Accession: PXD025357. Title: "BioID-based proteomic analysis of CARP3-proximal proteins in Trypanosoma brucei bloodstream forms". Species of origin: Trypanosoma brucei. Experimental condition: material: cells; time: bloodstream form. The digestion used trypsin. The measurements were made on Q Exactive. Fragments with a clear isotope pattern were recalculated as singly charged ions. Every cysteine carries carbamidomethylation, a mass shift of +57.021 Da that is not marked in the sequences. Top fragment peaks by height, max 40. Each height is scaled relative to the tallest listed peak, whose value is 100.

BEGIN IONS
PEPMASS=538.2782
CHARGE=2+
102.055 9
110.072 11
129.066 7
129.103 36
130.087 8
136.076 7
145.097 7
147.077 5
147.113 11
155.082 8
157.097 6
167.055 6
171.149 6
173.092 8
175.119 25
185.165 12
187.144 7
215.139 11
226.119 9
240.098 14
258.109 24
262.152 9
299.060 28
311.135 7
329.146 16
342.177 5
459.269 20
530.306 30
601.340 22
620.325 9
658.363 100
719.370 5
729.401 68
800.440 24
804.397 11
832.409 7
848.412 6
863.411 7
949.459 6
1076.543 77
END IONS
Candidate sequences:
* SSTAAGAAAAAAR 0.99
Bond coverage: 7 of 12
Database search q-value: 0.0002
Organism: Trypanosoma brucei
Fragment annotation: {"175.119": "y1", "459.269": "y5", "530.306": "y6", "601.340": "y7", "658.363": "y8", "729.401": "y9", "800.440": "y10", "258.109": "b3-H2O", "329.146": "b4-H2O", "147.077": "a2", "129.066": "int AG", "145.097": "int TA-CO", "155.082": "int TA-H2O", "173.092": "int TA"}